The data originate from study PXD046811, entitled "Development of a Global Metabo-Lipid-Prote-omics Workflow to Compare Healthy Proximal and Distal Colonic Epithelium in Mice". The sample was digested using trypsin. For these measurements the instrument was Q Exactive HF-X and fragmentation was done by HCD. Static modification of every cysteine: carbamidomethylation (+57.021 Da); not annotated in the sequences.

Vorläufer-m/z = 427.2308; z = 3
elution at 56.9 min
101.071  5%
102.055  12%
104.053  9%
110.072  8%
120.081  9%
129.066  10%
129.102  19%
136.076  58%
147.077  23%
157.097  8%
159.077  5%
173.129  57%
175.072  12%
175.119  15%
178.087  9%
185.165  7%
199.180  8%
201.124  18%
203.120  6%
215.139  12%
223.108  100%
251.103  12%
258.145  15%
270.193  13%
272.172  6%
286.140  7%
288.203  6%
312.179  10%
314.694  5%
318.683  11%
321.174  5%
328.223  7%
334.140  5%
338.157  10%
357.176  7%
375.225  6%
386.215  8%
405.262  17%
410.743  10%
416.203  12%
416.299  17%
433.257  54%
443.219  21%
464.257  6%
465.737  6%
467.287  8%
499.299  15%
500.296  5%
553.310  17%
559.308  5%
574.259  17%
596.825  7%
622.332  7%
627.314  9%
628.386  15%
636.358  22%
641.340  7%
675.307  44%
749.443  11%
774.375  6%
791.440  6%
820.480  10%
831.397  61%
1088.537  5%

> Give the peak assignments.
immonium H at 110.072 | a2 at 147.077 | b2 at 175.072 | y1 at 175.119 | y2 at 272.172 | int. GDI at 286.140 | y5++ at 318.683 | int. GDIA at 357.176 | y6++ at 375.225 | y3 at 386.215 | y7++ at 410.743 | y8++ at 467.287 | y4 at 499.299 | y10++ at 553.310 | y11++ at 596.825 | y5 at 636.358 | y6 at 749.443 | y7 at 820.480 | b11-NH3 at 1088.537

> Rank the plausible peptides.
SSGDIALHLNPR, near certain

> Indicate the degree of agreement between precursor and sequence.
Theoretical m/z 427.2300; mass error +2.0 ppm.

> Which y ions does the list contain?
y1, y2, y3, y4, y5, y6, y7, y8, y10 and y11.

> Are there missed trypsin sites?
Count: 0.